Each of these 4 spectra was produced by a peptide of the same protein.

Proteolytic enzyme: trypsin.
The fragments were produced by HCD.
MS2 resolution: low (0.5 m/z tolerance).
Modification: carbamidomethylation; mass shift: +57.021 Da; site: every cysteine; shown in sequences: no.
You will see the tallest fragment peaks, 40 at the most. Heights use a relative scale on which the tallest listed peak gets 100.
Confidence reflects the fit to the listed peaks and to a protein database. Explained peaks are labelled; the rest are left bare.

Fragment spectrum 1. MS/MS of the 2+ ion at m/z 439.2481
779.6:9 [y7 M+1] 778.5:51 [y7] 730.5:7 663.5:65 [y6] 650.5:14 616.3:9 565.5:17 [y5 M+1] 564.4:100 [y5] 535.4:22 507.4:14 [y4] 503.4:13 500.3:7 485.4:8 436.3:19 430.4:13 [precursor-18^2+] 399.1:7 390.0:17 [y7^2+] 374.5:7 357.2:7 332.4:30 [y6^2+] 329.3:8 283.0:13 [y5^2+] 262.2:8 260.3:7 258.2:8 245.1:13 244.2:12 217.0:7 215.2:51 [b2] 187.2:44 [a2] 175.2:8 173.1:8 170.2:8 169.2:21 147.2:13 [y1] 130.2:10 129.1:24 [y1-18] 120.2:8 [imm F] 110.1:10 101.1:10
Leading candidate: VDVGGFRK (very high)

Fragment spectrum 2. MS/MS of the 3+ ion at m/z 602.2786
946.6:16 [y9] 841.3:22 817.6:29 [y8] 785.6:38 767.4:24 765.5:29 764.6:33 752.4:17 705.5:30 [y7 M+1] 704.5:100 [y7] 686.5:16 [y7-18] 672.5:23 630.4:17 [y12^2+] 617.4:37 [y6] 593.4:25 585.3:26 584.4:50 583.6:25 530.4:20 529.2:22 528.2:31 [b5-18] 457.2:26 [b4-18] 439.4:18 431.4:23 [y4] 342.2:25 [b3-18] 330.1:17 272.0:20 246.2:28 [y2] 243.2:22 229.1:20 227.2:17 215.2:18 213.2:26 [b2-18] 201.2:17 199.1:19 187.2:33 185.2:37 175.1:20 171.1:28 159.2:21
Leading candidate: ETEDALEAEISGENAAR (very high)

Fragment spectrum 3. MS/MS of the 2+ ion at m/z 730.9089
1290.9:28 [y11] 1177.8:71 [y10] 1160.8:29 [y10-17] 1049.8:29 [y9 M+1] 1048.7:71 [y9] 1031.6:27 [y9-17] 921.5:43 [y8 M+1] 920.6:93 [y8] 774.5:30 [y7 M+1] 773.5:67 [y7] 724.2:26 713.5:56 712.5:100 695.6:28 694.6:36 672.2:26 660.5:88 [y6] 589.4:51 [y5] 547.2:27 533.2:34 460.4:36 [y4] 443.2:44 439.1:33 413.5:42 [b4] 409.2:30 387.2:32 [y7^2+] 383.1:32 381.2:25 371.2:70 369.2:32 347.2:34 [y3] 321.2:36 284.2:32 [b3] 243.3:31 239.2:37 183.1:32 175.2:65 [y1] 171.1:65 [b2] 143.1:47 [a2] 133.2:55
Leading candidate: AVLEQFLAELTAR (very high)

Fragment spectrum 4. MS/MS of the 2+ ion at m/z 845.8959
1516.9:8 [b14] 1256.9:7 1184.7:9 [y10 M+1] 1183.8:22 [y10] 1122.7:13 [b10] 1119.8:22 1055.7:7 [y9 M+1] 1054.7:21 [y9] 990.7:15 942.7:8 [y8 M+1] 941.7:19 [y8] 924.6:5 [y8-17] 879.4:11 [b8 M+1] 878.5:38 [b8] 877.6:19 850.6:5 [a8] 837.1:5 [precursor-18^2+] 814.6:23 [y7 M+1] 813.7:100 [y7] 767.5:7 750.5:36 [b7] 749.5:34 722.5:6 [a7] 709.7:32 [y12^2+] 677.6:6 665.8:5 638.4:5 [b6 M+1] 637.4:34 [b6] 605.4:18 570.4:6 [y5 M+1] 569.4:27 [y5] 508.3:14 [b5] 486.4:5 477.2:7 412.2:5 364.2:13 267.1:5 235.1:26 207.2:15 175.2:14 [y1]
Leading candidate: SGEPHELQPM(+15.99)PPAER (very high)

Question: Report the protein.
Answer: Jag-related protein (DR_0246, Q9RXR1).

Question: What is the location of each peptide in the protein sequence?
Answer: AVLEQFLAELTAR (47-59), ETEDALEAEISGENAAR (70-86), VDVGGFRK (119-126), SGEPHELQPMPPAER (146-160).

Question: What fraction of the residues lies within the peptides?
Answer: Covered residues: 53/193 (27%).